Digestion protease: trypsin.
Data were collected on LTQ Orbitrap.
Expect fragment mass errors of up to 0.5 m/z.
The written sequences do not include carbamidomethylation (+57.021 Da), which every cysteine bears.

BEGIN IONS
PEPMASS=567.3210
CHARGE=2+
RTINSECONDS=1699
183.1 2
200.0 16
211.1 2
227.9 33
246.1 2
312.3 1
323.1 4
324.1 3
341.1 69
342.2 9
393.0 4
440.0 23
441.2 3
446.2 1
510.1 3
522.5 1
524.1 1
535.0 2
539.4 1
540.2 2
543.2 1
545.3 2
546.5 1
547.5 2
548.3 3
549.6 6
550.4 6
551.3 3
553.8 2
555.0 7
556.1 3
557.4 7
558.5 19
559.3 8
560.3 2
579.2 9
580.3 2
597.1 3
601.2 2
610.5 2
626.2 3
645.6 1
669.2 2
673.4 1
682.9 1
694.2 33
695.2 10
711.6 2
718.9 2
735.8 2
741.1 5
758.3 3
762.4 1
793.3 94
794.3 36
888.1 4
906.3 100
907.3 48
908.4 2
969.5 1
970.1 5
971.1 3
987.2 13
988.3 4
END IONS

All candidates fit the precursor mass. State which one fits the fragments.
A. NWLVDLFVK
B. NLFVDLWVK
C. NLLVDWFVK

Answer C: NLLVDWFVK.

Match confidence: 99%
Annotation:
a2: 200.0
b2: 227.9
b3-H2O: 323.1
b3: 341.1
y3: 393.0
b4: 440.0
y8++: 510.1
b5: 555.0
b5 M+1: 556.1
y4: 579.2
y4 M+1: 580.3
y5: 694.2
y5 M+1: 695.2
b6: 741.1
y6: 793.3
y6 M+1: 794.3
y7: 906.3
y7 M+1: 907.3
b8: 987.2
b8 M+1: 988.3